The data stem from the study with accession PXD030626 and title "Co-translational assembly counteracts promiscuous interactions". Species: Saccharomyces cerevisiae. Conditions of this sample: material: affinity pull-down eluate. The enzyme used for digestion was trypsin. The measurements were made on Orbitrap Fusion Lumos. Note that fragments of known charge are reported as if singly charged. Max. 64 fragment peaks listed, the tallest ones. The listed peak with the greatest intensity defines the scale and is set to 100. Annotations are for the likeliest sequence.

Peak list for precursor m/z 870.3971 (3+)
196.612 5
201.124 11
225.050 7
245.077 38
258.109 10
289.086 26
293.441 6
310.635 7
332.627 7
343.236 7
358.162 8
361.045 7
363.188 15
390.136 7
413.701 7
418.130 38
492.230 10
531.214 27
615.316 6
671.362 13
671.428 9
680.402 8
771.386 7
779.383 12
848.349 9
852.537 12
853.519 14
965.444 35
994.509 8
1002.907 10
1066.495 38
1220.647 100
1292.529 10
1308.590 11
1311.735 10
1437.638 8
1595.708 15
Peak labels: {"y3 +SEK": 363.19, "y4 +E": 492.23, "y7 +STV": 779.38, "y9 +GE": 965.44, "y10 +T": 1066.50, "y12 +NQ": 1308.59, "y13 +E": 1437.64, "y15 +SA": 1595.71, "b2 +(+42.01)-MD": 289.09, "b3 +E": 418.13, "b4 +L": 531.21, "a3": 390.14, "int LS": 201.12, "int DE": 245.08, "int GEA": 258.11, "int DEL": 358.16}
Leading candidate: (+42.01)-MDELLGEALSAENQTGESTVESEK [90%]
Precursor error: -0.1 ppm; Cleavages seen: 11 of 23; Protein match: DNA-directed RNA polymerase III subunit RPC3 (RPC82, P32349); Residues: 1-24; Protein's organism: Saccharomyces cerevisiae; Neutral mass: 2608.169 Da; Residues the ladder does not order: M1-D2, L5-L9, S10-A11, N13-Q14, G16-E17, S18-V20, S22-K24